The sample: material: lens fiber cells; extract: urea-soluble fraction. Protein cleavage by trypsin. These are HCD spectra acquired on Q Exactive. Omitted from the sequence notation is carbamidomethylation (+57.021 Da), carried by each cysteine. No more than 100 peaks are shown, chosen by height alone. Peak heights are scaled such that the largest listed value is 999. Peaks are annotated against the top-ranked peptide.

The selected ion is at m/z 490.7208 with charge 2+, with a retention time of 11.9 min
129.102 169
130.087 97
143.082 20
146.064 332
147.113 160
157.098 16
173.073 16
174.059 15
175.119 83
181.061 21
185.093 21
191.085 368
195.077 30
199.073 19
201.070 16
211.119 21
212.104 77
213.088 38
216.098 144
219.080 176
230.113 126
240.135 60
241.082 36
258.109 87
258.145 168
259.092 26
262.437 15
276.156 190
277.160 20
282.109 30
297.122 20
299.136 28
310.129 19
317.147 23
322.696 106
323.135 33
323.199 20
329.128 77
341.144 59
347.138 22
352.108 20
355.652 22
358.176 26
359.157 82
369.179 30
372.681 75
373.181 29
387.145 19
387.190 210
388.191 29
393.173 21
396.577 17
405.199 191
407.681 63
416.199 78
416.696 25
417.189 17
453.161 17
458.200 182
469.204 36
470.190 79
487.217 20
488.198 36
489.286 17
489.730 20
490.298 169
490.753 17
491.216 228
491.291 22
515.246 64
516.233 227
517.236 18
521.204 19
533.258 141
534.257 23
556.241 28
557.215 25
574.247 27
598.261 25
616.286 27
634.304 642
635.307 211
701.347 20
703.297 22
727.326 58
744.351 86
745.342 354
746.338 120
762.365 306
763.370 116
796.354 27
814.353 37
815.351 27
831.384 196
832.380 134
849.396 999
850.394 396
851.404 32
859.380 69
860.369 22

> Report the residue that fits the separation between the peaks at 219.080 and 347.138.
Difference 128.058, in line with glutamine (Q) (residue mass 128.059).

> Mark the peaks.
147.11 y1+; 276.16 y2+; 405.20 y3+; 533.26 y4+; 634.30 y5+; 762.37 y6+; 849.40 y7+; 219.08 b2+; 347.14 b3+; 129.10 y1-H2O+; 130.09 y1-NH3+; 258.15 y2-H2O+; 387.19 y3-H2O+; 515.25 y4-H2O+; 516.23 y4-NH3+; 744.35 y6-H2O+; 745.34 y6-NH3+; 372.68 y6-H2O++; 831.38 y7-H2O+; 416.20 y7-H2O++; 201.07 b2-H2O+; 329.13 b3-H2O+; 191.09 a2+; 212.10 internal QT-H2O; 216.10 internal SQ; 230.11 internal QT; 241.08 internal EE-H2O; 258.11 internal QE; 259.09 internal EE; 299.14 internal SQT-H2O; 317.15 internal SQT; 341.14 internal TQE-H2O; 358.18 internal QTQ; 359.16 internal TQE; 487.22 internal QTQE; 488.20 internal TQEE; 277.16 y2+ M+1; 373.18 y6-H2O++ M+1; 388.19 y3-H2O+ M+1; 416.70 y7-H2O++ M+1; 517.24 y4-NH3+ M+1; 534.26 y4+ M+1; 635.31 y5+ M+1; 763.37 y6+ M+1; 832.38 y7-H2O+ M+1; 850.39 y7+ M+1; 851.40 y7+ M+2

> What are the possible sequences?
MSQTQEEK
Confidence: 99%
Other candidates: none close